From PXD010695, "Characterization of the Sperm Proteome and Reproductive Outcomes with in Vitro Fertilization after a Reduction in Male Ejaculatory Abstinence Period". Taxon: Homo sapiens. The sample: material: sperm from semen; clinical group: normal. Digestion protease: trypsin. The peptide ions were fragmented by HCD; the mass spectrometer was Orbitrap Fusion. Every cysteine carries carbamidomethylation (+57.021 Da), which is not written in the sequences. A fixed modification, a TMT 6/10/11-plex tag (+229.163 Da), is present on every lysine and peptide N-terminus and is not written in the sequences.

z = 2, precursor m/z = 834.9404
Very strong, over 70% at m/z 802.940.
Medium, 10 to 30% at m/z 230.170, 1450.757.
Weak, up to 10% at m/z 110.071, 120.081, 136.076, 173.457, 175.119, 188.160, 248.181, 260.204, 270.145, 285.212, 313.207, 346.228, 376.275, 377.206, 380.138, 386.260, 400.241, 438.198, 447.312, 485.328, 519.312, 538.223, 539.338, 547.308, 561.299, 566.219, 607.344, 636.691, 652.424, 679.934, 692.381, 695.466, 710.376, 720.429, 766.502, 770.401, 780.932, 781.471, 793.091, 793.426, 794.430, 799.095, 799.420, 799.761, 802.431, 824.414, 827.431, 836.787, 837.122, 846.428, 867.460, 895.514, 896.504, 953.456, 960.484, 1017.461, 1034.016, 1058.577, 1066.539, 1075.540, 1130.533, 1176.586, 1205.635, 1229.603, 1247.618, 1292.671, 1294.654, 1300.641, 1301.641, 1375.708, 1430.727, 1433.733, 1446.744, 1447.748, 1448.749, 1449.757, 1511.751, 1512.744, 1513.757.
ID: M(ox)SFYNELYK, highly likely
Chemical formula: C72[13C]8H119N13[15N]2O21S | Calculated mass: 1667.8635 Da | Mass error: +1.7 ppm | Intensity explained: 54% | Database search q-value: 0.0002 | Source protein: Nucleoporin NUP188 (NUP188, Q5SRE5) | Protein positions: 471-479 | Organism: Homo sapiens
Ions assigned:
376.275: y1
539.338: y2
652.424: y3
781.471: y4
895.514: y5
1058.577: y6
1205.635: y7
1292.671: y8
377.206: b1
1017.461: b6
1130.533: b7
400.241: b2-64
547.308: b3-64
710.376: b4-64
824.414: b5-64
953.456: b6-64
1066.539: b7-64
1229.603: b8-64
802.940: prec-64(2+)
120.081: Imm-F
136.076: Imm-Y
230.170: intact tag